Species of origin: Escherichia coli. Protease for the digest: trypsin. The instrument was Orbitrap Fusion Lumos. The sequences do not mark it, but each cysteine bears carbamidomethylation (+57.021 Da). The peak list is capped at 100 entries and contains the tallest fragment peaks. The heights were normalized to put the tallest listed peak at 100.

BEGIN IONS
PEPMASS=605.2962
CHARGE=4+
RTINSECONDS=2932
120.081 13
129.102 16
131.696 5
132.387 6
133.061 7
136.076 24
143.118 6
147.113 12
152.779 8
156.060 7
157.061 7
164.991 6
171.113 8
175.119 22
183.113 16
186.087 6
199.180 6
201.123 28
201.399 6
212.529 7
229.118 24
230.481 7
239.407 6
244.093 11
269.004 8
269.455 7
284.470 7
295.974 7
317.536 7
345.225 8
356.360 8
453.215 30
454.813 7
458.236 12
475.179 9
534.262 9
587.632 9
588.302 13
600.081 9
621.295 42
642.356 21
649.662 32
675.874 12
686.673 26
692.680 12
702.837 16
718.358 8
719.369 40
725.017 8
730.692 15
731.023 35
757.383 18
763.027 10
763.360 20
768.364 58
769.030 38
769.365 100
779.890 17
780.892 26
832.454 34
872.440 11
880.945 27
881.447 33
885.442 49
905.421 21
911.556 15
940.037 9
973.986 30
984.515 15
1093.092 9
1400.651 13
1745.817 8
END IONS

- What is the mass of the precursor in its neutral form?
  Applying (m/z − 1.00728) × 4 yields 2417.156 Da.

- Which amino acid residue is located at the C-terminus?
  Arginine, symbol R.

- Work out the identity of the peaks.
  175.12 is y(1) +R, 534.26 is y(5), 621.30 is y(6) +S, 768.36 is y(7) +F, 905.42 is y(8) +H, 453.22 is y(8)++, 702.84 is y(13)++, 780.89 is y(14)++ +R, 880.95 is y(16)++ +TV, 587.63 is y(16)+++, 973.99 is y(17)++ +W, 649.66 is y(17)+++, 730.69 is y(19)+++ +DQ, 769.03 is y(20)+++ +D, 229.12 is b(2) +LD, 757.38 is b(13)++, 872.44 is y(16)-NH3++, 201.12 is a(2), 120.08 is immonium F, 731.02 is y(19)+++ 13C, 769.37 is y(20)+++ 13C, 881.45 is y(16)++ 13C

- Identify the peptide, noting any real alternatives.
  LDDQWTVRPGMLTHFSSNGTR (very strong, 99%)

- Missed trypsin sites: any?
  None were missed.